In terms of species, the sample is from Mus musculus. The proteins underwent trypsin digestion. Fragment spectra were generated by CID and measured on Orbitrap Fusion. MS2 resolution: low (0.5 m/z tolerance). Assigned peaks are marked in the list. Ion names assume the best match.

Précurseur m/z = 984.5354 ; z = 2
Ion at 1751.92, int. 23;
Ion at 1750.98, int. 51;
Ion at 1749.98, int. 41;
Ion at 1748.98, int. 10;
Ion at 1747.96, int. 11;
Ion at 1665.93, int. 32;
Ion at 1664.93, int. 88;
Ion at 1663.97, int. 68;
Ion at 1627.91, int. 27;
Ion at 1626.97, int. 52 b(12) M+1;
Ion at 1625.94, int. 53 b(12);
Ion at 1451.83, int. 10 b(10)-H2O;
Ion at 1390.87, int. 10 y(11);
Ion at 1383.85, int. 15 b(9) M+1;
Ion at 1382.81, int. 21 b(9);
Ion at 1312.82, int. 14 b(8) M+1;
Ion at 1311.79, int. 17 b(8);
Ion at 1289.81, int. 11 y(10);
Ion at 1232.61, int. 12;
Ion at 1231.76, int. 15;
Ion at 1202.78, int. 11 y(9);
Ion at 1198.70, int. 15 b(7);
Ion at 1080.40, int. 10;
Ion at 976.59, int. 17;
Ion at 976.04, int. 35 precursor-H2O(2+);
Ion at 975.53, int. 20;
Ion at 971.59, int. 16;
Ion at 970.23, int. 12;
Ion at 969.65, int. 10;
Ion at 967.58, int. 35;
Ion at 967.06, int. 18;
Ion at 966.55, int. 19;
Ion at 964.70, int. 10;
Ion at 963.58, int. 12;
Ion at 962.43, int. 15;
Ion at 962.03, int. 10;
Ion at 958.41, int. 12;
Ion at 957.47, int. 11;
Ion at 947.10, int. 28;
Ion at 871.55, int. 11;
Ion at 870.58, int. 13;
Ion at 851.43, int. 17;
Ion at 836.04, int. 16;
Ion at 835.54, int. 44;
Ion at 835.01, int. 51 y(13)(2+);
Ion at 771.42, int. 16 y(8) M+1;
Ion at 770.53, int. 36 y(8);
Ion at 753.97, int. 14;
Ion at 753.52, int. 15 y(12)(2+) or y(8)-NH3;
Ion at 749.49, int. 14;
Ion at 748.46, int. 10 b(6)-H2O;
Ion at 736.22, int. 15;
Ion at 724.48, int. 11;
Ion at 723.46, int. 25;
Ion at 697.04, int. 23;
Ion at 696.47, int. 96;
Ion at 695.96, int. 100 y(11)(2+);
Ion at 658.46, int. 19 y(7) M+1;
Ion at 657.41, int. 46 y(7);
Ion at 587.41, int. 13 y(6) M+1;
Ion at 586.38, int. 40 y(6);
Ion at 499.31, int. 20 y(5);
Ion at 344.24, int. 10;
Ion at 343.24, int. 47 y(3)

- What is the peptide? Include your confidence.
  #1 WIYDTSK(itraq8)LASGVPAR - 99%

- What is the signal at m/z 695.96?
  The signal at m/z 695.96 is annotated y(11)(2+): the last 11 residues (TSKLASGVPAR), charge 2+.

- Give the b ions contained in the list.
  b7, b8, b9 and b12.

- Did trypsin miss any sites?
  Yes, 1; the enzyme did not cut after K7.

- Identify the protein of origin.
  Ig kappa chain V-VI region NQ2-48.2.2 (P04941), residues 46 to 60 (other genes whose proteins hold it: 6).